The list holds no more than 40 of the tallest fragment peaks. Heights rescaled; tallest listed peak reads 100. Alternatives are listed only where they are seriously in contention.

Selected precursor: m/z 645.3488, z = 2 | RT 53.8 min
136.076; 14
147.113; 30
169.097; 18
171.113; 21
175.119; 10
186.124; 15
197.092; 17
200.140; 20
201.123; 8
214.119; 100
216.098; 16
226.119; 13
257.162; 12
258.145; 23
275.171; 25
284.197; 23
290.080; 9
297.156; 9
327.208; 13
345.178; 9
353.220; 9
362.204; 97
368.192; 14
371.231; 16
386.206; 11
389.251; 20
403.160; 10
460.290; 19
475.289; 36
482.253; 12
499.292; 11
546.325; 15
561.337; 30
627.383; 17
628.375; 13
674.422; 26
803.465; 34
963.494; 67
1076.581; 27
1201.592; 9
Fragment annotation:
b2: 214.119
y8: 963.494
y7: 803.465
y5: 561.337
y1: 147.113
y9: 1076.581
y6: 674.422
y3: 389.251
y4: 460.290
b2-NH3: 197.092
a2: 186.124
y8++: 482.253
C[+57.0215]E internal: 290.080
Best match: VNIC[+57.0215]ELTAGK[+57.0215]K
Est. probability: 0.70
Neutral mass: 1288.683 Da

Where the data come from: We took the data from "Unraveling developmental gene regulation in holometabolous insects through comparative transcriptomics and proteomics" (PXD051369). Species of origin: Bombyx mori. Experimental condition: material: whole animal; time: egg, freshly laid (white); stage: egg. Digestion: trypsin. Tandem mass spectra were obtained on Orbitrap Exploris 480 by means of HCD fragmentation.